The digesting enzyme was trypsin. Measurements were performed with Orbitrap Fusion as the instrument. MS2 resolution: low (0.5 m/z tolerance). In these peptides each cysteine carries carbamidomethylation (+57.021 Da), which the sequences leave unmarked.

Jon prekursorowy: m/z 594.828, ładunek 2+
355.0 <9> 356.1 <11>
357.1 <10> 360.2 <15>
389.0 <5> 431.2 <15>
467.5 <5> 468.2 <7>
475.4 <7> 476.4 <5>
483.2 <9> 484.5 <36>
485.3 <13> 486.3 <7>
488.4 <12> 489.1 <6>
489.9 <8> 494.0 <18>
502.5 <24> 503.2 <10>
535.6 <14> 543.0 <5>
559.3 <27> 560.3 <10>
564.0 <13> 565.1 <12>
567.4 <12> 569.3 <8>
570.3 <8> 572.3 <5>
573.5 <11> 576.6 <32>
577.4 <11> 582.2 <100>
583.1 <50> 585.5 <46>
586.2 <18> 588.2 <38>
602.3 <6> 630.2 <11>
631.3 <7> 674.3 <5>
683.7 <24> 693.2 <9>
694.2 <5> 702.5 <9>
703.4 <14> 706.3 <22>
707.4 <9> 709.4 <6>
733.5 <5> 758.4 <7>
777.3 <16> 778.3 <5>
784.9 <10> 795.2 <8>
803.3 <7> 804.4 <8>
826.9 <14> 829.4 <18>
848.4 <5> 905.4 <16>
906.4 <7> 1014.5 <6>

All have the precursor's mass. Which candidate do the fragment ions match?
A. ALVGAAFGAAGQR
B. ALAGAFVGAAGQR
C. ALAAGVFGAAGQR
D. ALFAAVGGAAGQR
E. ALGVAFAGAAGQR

ALVGAAFGAAGQR, labeled A.

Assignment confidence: 99%
Marked peaks:
y(3)	360.2
y(4)	431.2
b(6)	483.2
y(6)	559.3
y(6) iso1	560.3
p-18^2+	585.5
a(7)	602.3
b(7)	630.2
y(7)	706.3
y(7) iso1	707.4
b(9)	758.4
y(8)	777.3
y(8) iso1	778.3
b(10)	829.4
y(9)	848.4
y(10)	905.4
y(10) iso1	906.4
b(12)	1014.5